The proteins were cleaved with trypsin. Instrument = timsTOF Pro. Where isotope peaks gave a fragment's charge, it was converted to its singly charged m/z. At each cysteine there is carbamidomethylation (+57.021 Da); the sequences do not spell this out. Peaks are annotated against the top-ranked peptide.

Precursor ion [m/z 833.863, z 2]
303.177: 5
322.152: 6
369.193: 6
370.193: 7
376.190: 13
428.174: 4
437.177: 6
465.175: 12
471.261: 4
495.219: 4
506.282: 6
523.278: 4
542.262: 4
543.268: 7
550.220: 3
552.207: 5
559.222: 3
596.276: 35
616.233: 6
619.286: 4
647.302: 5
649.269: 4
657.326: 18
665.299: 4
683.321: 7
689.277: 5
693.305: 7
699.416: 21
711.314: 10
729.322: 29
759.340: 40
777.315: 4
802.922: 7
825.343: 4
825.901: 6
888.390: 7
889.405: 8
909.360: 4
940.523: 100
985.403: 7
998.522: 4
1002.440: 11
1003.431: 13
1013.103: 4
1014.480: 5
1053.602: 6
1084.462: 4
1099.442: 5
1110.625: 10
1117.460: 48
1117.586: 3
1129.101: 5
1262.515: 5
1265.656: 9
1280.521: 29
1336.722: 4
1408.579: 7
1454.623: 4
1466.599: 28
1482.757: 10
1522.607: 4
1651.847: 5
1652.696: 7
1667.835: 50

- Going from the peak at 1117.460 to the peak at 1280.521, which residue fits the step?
  A residue mass of 163.063, that of tyrosine (Y), matches the observed gap of 163.061.

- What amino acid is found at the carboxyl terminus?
  Arginine, R.

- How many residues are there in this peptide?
  13 amino acid residues.

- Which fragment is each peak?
  b(3)-H2O	369.193
y(3)	376.190
int WYD	465.175
y(9)-H2O++	550.220
int SWYD	552.207
y(9)++	559.222
y(5)	596.276
b(5)	665.299
y(6)	759.340
y(12)++	777.315
p-NH3++	825.343
y(7)	888.390
y(8)-NH3	985.403
y(8)	1002.440
y(9)-H2O	1099.442
y(9)	1117.460
y(10)-H2O	1262.515
y(10)	1280.521
y(11)	1466.599

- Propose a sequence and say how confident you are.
  - ISWYDNEYGYSNR (99%)